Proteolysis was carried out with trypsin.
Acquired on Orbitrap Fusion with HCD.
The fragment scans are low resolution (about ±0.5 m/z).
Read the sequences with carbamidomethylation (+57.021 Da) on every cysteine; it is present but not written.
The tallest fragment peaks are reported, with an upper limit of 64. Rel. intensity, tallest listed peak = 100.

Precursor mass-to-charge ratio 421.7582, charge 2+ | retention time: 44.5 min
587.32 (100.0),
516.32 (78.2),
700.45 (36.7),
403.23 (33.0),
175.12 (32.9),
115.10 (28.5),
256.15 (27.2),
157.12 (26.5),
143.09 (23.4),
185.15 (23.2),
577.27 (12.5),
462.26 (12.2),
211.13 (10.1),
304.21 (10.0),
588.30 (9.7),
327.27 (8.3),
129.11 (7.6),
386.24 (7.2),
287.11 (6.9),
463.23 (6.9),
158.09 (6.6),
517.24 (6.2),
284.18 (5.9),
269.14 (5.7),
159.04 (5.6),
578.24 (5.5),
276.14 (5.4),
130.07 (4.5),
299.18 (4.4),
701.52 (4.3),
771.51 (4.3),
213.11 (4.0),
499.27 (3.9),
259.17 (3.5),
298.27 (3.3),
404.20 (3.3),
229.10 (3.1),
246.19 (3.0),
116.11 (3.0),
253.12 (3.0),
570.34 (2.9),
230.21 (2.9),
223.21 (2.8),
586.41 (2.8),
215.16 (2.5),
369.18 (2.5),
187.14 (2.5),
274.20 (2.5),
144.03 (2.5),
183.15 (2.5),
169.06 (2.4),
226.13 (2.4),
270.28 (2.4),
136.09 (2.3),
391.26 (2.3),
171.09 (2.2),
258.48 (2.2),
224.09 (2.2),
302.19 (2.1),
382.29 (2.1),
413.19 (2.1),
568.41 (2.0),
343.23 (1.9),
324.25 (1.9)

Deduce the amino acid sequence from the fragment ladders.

The precursor has m/z 421.7582 and charge 2+, which gives a neutral mass of 841.502 Da.

y series, read from the C-terminus, beginning at water plus a proton (19.018):
y1 175.12: +156.10 = R
y2 304.21: +129.09 = E
y3 403.23: +99.02 = V
y4 516.32: +113.09 = L/I
y5 587.32: +71.00 = A
y6 700.45: +113.13 = L/I
y7 771.51: +71.06 = A
The gap from the last y ion to the whole peptide (MH+) is 71.00, which corresponds to A

b series, N-terminal end first, starting from the mass of a proton (1.007):
b2 143.09: +142.08 = a mass that would fit A + A
b3 256.15: +113.06 = L/I
b4 327.27: +71.12 = A

This spectrum was matched to AALALVER, which has a computed mass of 841.502 Da. Note that the steps do not separate L from I.

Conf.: confident, 99%
Labelled peaks:
* 115.10 = a2
* 143.09 = b2
* 157.12 = y1-H2O
* 175.12 = y1
* 256.15 = b3
* 287.11 = y2-NH3
* 299.18 = a4
* 304.21 = y2
* 327.27 = b4
* 403.23 = y3
* 404.20 = y3 iso1
* 499.27 = y4-NH3
* 516.32 = y4
* 517.24 = y4 iso1
* 570.34 = y5-NH3
* 587.32 = y5
* 588.30 = y5 iso1
* 700.45 = y6
* 701.52 = y6 iso1
* 771.51 = y7